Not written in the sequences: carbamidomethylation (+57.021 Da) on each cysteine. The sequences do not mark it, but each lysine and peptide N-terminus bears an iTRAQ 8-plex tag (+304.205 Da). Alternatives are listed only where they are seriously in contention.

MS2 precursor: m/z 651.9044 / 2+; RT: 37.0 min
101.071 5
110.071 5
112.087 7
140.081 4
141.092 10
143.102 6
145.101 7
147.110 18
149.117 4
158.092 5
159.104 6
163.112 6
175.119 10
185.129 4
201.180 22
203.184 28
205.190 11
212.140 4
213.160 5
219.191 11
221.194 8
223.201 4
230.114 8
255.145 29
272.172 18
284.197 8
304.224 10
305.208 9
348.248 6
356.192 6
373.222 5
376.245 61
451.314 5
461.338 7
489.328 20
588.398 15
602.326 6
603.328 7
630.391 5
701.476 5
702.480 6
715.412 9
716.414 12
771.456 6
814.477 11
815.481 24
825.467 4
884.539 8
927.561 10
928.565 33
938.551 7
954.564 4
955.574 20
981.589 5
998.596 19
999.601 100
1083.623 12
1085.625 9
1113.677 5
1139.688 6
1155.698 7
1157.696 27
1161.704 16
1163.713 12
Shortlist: {"AIVLTQTPR": 0.99}
PTMs: only the fixed ones
Calculated mass: 1301.7974 Da
Precursor mass error: -2.4 ppm
Intensity explained: 30%
Neutral mass: 1301.794 Da
Residues the ladder does not order: T5-Q6
Peak assignments:
| m/z | ion |
|---|---|
| 101.071 | imm(Q) |
| 112.087 | imm(R-NH3) |
| 158.092 | y1-NH3 |
| 175.119 | y1 |
| 255.145 | y2-NH3 |
| 272.172 | y2 |
| 348.248 | a1 |
| 356.192 | y3-NH3 |
| 373.222 | y3 |
| 376.245 | b1 |
| 461.338 | a2 |
| 489.328 | b2 |
| 588.398 | b3 |
| 602.326 | y5 |
| 701.476 | b4 |
| 715.412 | y6 |
| 814.477 | y7 |
| 927.561 | y8 |

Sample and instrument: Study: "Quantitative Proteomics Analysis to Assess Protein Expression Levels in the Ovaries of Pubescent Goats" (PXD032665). The sample material stems from Capra hircus. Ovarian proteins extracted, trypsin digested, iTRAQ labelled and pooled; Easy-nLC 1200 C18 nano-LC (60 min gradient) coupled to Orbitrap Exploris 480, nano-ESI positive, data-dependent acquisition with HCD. Sample details: strain: Anhui white goat; material: ovary; itraq mix: prepubertal and pubertal ovaries. Proteolytic enzyme: trypsin.